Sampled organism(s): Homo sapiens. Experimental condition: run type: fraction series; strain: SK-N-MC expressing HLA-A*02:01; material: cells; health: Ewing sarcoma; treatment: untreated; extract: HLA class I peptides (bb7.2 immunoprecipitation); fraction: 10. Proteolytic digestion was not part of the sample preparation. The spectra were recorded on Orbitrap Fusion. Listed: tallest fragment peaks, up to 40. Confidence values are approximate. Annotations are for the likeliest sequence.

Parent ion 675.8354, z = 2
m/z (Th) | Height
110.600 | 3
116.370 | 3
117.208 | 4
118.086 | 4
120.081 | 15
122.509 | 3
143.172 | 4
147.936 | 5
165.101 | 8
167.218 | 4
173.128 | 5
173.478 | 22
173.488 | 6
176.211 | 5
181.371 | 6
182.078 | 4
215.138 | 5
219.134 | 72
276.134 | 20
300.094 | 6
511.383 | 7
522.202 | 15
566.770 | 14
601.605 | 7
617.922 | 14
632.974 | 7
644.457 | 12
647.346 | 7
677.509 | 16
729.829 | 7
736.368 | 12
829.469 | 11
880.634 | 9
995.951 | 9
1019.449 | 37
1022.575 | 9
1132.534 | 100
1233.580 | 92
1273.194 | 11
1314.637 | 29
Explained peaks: 1132.534: b10 | 1233.580: b11 | 219.134: y2 | 1019.449: b9 | 276.134: b2 | 120.081: imm. F | 522.202: b4 | 829.469: y8 | 215.138: internal IT | 118.086: y1
Putative IDs:
1) FQMDPETGLITV (fairly confident)
Modified residues: none | Molecular formula: C60H95N13O20S | Calculated monoisotopic mass: 1349.6537 Da | Mass error: +1.9 ppm | Matched intensity: 59% | Bonds covered: 5 of 11 | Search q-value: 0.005 | Protein: Protocadherin Fat 4 (FAT4, Q6V0I7) | Protein positions: 296-307 | Species: Homo sapiens | Precursor neutral mass: 1349.656 Da | Residues the ladder does not order: F1-Q2, M3-D4, P5-L9